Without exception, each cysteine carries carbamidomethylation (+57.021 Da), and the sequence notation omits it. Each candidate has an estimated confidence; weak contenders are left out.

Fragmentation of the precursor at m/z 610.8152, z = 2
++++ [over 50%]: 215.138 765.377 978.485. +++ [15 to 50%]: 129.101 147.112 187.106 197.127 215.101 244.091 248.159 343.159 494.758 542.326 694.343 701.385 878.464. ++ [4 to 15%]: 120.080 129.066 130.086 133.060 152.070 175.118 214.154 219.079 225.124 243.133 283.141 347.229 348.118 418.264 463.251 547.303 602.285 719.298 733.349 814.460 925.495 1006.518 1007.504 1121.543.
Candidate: VDQLAM(+15.99)EAVTK 0.99
Formula: C51H89N13O19S
Calculated mass: 1219.6118 Da
Backbone bonds with an ion: 10 of 10
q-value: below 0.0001
From protein: N-terminal acetyltransferase B complex subunit NAA25 homolog (cra-1, Q21986)
Organism: Caenorhabditis elegans
Neutral mass: 1219.616 Da
Ions assigned:
129.10  y1-H2O
130.09  y1-NH3
147.11  y1
187.11  a2
215.10  b2
219.08  int AM(+15.99)
244.09  int DQ
248.16  y2
343.16  b3
347.23  y3
348.12  int AM(+15.99)E
418.26  y4
494.76  y9-H2O++
547.30  y5
694.34  y6
765.38  y7
814.46  y8-CH4SO
878.46  y8
1006.52  y9
1121.54  y10

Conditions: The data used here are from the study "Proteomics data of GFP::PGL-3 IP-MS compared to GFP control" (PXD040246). Derived from Caenorhabditis elegans. The sample: material: embryos; treatment: heat stress (26 °C); extract: GFP-Trap immunoprecipitation. Proteolysis was carried out with trypsin. For these measurements the instrument was Orbitrap Exploris 480 and fragmentation was done by HCD.